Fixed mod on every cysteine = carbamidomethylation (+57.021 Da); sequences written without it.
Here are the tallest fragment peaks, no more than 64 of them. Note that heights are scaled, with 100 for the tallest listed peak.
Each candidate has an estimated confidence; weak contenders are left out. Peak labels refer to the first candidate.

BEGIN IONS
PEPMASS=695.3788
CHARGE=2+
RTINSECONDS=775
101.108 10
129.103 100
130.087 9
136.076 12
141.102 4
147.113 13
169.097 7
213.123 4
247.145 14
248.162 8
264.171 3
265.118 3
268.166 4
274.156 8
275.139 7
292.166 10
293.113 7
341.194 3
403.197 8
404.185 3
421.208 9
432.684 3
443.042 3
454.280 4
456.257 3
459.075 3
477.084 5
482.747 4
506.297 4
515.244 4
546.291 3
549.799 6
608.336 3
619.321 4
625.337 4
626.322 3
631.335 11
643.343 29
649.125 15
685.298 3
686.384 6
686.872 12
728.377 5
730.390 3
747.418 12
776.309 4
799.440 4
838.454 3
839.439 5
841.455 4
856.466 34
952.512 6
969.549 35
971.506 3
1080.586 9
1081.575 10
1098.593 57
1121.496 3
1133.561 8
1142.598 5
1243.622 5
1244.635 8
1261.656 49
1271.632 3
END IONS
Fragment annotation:
101.108	a1
129.103	y1-H2O
130.087	y1-NH3
136.076	immonium Y
147.113	y1
248.162	y2
264.171	a2
265.118	YE-CO internal
274.156	b2-H2O
275.139	b2-NH3
292.166	b2
293.113	YE internal
403.197	b3-H2O
404.185	b3-NH3
421.208	b3
456.257	ELGR internal
546.291	y5
549.799	y10²⁺
625.337	y6-H2O
626.322	y6-NH3
631.335	y11²⁺
643.343	y6
686.872	parent-NH3²⁺
730.390	b6-NH3
747.418	b6
799.440	y7
838.454	y8-H2O
839.439	y8-NH3
856.466	y8
969.549	y9
1080.586	y10-H2O
1081.575	y10-NH3
1098.593	y10
1142.598	b10
1244.635	y11-NH3
1261.656	y11
Match: KYELGRPPSNTK
Assignment confidence: 0.99
Runners-up: none in contention
Chemical formula: C61H100N18O19; Theoretical neutral mass: 1388.7412 Da; Error: +1.3 ppm; Bonds covered: 9 of 11; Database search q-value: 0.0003

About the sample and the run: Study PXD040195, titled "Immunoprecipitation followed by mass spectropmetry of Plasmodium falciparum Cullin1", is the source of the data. This sample is of Plasmodium falciparum 3D7 origin. Sample details: material: parasite lysate (asexual erythrocytic stages); genotype: GFP-expressing control; treatment: GFP-Trap immunoprecipitation; time: asynchronous culture; medium: RPMI 1640-albumax with human erythrocytes; extract: GFP-Trap eluate, in-gel tryptic digest. The protease used was trypsin. Setup: Q Exactive HF, HCD.